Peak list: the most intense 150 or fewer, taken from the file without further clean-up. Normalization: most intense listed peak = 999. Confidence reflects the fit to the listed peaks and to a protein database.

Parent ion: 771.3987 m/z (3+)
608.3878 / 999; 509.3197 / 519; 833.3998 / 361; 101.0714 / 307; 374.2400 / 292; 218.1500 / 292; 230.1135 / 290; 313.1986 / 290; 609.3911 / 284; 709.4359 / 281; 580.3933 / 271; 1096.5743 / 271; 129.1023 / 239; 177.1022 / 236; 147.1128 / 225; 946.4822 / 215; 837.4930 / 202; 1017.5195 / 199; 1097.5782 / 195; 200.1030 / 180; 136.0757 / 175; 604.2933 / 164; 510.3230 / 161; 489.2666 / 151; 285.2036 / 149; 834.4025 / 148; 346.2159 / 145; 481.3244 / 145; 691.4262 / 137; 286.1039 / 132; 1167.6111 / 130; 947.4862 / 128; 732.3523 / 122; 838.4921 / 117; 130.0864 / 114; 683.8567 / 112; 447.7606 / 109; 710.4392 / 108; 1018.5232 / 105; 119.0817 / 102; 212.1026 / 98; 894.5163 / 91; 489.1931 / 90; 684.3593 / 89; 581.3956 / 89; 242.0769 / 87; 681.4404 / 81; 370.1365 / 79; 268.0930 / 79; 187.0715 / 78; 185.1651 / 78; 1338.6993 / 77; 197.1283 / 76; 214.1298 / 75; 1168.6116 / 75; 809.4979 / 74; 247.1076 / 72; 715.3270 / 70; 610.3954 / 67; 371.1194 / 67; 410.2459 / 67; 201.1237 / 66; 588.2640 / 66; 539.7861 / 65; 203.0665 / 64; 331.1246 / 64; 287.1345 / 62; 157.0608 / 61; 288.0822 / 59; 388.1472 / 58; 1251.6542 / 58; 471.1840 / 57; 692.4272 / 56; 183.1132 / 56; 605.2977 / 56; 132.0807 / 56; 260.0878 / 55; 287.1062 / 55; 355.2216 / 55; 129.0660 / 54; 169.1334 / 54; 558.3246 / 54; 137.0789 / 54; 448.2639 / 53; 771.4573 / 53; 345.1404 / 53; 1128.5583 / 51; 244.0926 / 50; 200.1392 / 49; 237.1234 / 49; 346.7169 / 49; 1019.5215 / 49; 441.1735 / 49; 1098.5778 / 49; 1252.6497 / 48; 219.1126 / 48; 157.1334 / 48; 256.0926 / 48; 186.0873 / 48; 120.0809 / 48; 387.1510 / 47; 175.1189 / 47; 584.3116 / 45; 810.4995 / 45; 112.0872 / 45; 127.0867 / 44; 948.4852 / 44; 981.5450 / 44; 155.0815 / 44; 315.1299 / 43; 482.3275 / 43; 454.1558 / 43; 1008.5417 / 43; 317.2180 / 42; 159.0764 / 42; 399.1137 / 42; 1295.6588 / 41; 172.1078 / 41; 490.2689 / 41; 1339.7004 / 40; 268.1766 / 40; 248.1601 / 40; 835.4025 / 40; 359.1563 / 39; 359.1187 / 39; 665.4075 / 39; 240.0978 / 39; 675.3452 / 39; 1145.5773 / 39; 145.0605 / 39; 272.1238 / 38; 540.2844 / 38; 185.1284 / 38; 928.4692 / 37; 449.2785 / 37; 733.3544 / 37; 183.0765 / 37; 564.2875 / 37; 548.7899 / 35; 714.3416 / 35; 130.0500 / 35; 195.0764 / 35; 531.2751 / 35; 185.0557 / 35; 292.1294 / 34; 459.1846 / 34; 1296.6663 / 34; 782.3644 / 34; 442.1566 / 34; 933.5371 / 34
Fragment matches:
608.3878 → b5
509.3197 → b4
833.3998 → y8
101.0714 → imm. Q
374.2400 → y4
218.1500 → y2
230.1135 → TQ internal
313.1986 → b2
609.3911 → b5 13C
709.4359 → b6
580.3933 → a5
1096.5743 → b10
129.1023 → y1-H2O
147.1128 → y1
946.4822 → y9
837.4930 → b7
1017.5195 → y10
1097.5782 → b10 13C
200.1030 → AQ internal
604.2933 → y6
510.3230 → b4 13C
489.2666 → y5
285.2036 → a2
834.4025 → y8 13C
346.2159 → b6-H2O(2+)
481.3244 → a4
691.4262 → b6-H2O
1167.6111 → b11
947.4862 → y9 13C
732.3523 → y7
838.4921 → b7 13C
130.0864 → y1-NH3
683.8567 → b13(2+)
447.7606 → b8(2+)
710.4392 → b6 13C
1018.5232 → y10 13C
212.1026 → TQ-H2O internal
894.5163 → b8
684.3593 → b13(2+) 13C
581.3956 → a5 13C
242.0769 → GSD-H2O internal
681.4404 → a6
187.0715 → DA internal
197.1283 → VP internal
214.1298 → b1
1168.6116 → b11 13C
809.4979 → a7
715.3270 → y7-NH3
610.3954 → b5 13C2
201.1237 → y2-NH3
539.7861 → b10-H2O(2+)
203.0665 → SD internal
331.1246 → GSDA internal
287.1345 → TQG internal
288.0822 → DDG internal
388.1472 → QGSD internal
692.4272 → b6-H2O 13C
605.2977 → y6 13C
260.0878 → GSD internal
355.2216 → b6(2+)
169.1334 → VP-CO internal
448.2639 → b8(2+) 13C
345.1404 → TQD internal
1128.5583 → y11-NH3
244.0926 → QD internal
200.1392 → y2-H2O
346.7169 → b6-H2O(2+) 13C
1019.5215 → y10 13C2
1098.5778 → b10 13C2
157.1334 → AL-CO internal
186.0873 → QG internal
387.1510 → DDGV internal
584.3116 → b11(2+)
810.4995 → a7 13C
112.0872 → imm. R-NH3
948.4852 → y9 13C2
981.5450 → b9
315.1299 → DAQ internal
482.3275 → a4 13C
317.2180 → y3
159.0764 → DA-CO internal
1295.6588 → b12
172.1078 → AQ-CO internal
490.2689 → y5 13C
835.4025 → y8 13C2
359.1187 → QDD internal
675.3452 → b13-NH3(2+)
1145.5773 → y11
145.0605 → GS internal
272.1238 → DGV internal
540.2844 → b10-H2O(2+) 13C
185.1284 → AL internal
928.4692 → y9-H2O
733.3544 → y7 13C
564.2875 → y11-H2O(2+)
548.7899 → b10(2+)
714.3416 → y7-H2O
185.0557 → SD-H2O internal
1296.6663 → b12 13C
Best hit: (+57.02)-RVPVVTQGSDAQALTQDDGVAK
Certainty: 90%
Not ruled out: nothing close
Mods: carbamidomethylation on the N-terminus
Matched intensity: 79%
From protein: Complement C3 (C3, P01026)
Protein positions: 386-407
Neutral mass: 2311.174 Da

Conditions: The sample originates from Rattus norvegicus. Conditions of this sample: method: nanoLC-MS/MS, data-dependent acquisition, label-free. Protein cleavage by trypsin.